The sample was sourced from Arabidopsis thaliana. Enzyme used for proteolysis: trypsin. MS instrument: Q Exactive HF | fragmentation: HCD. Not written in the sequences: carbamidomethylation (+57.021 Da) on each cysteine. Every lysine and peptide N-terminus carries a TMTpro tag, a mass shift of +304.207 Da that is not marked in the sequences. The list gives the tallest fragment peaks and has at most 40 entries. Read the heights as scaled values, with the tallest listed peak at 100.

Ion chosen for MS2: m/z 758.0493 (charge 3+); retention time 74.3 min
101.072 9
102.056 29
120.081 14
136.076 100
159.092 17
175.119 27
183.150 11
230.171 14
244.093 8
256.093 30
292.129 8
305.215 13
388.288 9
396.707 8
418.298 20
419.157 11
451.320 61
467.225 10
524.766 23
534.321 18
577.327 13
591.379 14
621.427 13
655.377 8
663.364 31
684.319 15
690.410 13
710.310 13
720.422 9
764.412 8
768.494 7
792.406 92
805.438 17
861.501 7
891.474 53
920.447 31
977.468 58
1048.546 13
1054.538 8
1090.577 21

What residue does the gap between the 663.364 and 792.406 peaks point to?
Gap of 129.042 observed, consistent with residue mass 129.043 for glutamate (E).

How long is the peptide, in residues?
17 residues long.

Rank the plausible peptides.
TGAEEVYQLGPLNEYER, 99%

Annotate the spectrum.
101.072 [immonium Q], 102.056 [immonium E], 136.076 [immonium Y], 175.119 [y1], 244.093 [int(NE)], 292.129 [int(YQ)], 305.215 [cleaved tag], 467.225 [y3], 534.321 [b3], 663.364 [b4], 710.310 [y5], 764.412 [a5], 792.406 [b5], 891.474 [b6], 920.447 [y7], 977.468 [y8], 1054.538 [b7]

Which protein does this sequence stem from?
Malate dehydrogenase 2, peroxisomal (PMDH2, Q9ZP05), residues 315 to 331 (not unique: other genes encoding it, 1).